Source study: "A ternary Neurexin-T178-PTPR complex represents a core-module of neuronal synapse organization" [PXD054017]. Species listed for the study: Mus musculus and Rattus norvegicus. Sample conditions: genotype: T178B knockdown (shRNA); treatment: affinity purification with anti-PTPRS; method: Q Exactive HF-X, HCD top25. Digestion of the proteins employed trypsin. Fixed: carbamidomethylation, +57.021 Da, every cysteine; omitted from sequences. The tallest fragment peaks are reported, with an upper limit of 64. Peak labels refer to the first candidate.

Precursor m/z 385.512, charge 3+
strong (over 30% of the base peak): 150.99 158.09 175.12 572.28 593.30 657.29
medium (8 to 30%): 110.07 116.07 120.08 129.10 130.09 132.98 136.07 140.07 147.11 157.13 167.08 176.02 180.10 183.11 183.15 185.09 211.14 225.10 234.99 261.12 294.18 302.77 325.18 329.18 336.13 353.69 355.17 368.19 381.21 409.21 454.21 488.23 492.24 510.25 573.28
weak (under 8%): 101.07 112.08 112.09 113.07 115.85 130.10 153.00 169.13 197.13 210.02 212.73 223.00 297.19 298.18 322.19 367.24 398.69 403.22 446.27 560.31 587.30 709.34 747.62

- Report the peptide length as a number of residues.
  It has 9 residues.

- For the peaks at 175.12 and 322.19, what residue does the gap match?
  The gap equals 147.07 and corresponds to phenylalanine (F), which has a residue mass of 147.07.

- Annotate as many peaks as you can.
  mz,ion
175.12,y1
322.19,y2
572.28,y4
709.34,y5
355.17,y5++
398.69,y6++
158.09,y1-NH3
454.21,y7-NH3++
101.07,Q immonium
110.07,H immonium
112.09,R-NH3 immonium
120.08,F immonium
136.07,Y immonium

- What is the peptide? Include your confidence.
  1) ETQSHYSFR [99%]

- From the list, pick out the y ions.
  y1, y2, y4, y5 and y6.

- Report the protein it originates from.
  Protocadherin-19 (Pcdh19, Q80TF3, Mus musculus), residues 199 to 207; it is shared, with other genes numbering 1.